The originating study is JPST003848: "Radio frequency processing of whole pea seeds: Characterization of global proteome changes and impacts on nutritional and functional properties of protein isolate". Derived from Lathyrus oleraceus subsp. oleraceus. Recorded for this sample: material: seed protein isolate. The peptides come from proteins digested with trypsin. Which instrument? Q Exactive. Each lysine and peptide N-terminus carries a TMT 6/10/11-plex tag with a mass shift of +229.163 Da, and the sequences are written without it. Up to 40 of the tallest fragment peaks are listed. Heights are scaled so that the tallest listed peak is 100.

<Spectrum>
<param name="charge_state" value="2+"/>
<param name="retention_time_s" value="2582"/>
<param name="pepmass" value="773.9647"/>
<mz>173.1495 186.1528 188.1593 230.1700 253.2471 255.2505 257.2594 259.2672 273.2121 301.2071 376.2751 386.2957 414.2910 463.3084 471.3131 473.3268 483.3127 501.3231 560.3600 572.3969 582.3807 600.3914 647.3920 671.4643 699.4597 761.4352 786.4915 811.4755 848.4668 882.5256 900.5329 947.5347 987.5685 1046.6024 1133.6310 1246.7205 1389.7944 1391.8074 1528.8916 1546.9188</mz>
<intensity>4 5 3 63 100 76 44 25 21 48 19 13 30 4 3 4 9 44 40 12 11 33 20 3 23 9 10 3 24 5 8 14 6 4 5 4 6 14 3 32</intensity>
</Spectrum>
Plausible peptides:
* AISVVSNSPSK | confident, 99%
Modifications: only the fixed ones | Formula: C62[13C]8H121N15[15N]2O21 | Precursor mass error: +1.1 ppm | Matched intensity: 65% | Cleavages seen: 10 of 10 | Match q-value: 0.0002 | Source protein: Pectin acetylesterase (KIW84_043262, A0A9D4XHF5) | Neutral mass: 1545.915 Da | Order not shown by the fragments: none
Peaks accounted for: 230.1700: cleaved tag, 273.2121: a(1), 301.2071: b(1), 376.2751: y(1), 386.2957: a(2), 414.2910: b(2), 463.3084: y(2), 473.3268: a(3), 483.3127: b(3)-H2O, 501.3231: b(3), 560.3600: y(3), 572.3969: a(4), 582.3807: b(4)-H2O, 600.3914: b(4), 647.3920: y(4), 671.4643: a(5), 699.4597: b(5), 761.4352: y(5), 786.4915: b(6), 848.4668: y(6), 882.5256: b(7)-H2O, 900.5329: b(7), 947.5347: y(7), 987.5685: b(8), 1046.6024: y(8), 1133.6310: y(9), 1246.7205: y(10), 1546.9188: p